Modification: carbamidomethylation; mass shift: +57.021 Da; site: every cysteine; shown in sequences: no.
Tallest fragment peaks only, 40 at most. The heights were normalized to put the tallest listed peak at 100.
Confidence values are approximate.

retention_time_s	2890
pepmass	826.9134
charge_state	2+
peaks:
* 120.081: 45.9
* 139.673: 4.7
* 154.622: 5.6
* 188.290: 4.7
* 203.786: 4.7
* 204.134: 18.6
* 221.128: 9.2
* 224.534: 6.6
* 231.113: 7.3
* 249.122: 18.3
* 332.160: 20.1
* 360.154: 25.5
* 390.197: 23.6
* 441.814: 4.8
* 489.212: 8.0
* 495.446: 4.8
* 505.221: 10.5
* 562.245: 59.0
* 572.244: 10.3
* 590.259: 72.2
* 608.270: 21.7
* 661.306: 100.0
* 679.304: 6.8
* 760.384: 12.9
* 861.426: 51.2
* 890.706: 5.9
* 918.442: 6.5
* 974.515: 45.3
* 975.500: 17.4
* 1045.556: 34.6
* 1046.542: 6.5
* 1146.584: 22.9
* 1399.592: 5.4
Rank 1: (pyro)-QFTFTALTVVGDGEGK, 99%
Modified residues: cyclisation to pyroglutamate on the N-terminus | Elemental formula: C75H113N17O25 | Mass error: +1.8 ppm | Precursor neutral mass: 1651.812 Da | Order taken from the database: Q1-T3, G13-E14, G15-K16
Matched peaks:
204.134: y2
390.197: y4
505.221: y5
562.245: y6
661.306: y7
760.384: y8
861.426: y9
974.515: y10
1045.556: y11
1146.584: y12
360.154: b3
608.270: b5
679.304: b6
489.212: b4-H2O
590.259: b5-H2O
231.113: a2
332.160: a3
221.128: FT-CO internal
249.122: FT internal
120.081: immonium F

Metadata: Digestion protease: trypsin. Fragment spectra were generated by HCD and measured on Q Exactive.